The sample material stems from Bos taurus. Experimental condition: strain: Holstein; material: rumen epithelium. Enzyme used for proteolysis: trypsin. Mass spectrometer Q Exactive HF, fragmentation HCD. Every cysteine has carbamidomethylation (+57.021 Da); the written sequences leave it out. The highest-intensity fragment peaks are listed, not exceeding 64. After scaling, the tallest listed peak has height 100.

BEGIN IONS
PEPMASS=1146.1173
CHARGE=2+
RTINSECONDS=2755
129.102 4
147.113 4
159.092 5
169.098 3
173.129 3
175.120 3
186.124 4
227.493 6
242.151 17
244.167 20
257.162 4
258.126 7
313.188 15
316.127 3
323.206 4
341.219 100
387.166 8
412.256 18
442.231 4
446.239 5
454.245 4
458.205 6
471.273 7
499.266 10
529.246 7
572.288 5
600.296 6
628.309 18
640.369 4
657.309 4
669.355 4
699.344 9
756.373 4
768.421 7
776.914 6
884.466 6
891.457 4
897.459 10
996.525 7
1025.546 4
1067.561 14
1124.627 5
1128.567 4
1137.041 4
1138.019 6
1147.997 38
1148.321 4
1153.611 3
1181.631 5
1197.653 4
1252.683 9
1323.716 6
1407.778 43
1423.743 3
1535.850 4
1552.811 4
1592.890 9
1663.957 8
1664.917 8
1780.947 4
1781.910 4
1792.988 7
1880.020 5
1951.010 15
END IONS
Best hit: AAVAWEAGKPLSIEEVEVAPPK (0.99)
Mods: none | Monoisotopic mass: 2290.2209 Da | Precursor error: -0.4 ppm | Matched intensity: 66% | Source protein: Alcohol dehydrogenase class-3 (ADH5, Q3ZC42) | Residues: 10-31 | Measured neutral mass: 2290.220 Da | Residues whose order the peaks leave open: A1-V3, P10-L11, I13-E14, E17-V18
Annotation:
- y1-H2O+, 129.102
- y1+, 147.113
- imm(W), 159.092
- internal AP, 169.098
- internal GK, 186.124
- b3+, 242.151
- y2+, 244.167
- internal AGK, 257.162
- internal AW, 258.126
- b4+, 313.188
- internal WE, 316.127
- y3+, 341.219
- internal AWE, 387.166
- y4+, 412.256
- internal AWEA, 458.205
- a5+, 471.273
- b5+, 499.266
- b6+, 628.309
- y6+, 640.369
- b7+, 699.344
- b8+, 756.373
- b15++, 776.914
- b9+, 884.466
- y19++, 1025.546
- b12+, 1181.631
- y11+, 1197.653
- y13+, 1407.778
- b14+, 1423.743
- y14+, 1535.850
- b15+, 1552.811
- y15+, 1592.890
- y16+, 1663.957
- y17+, 1792.988
- b19+, 1951.010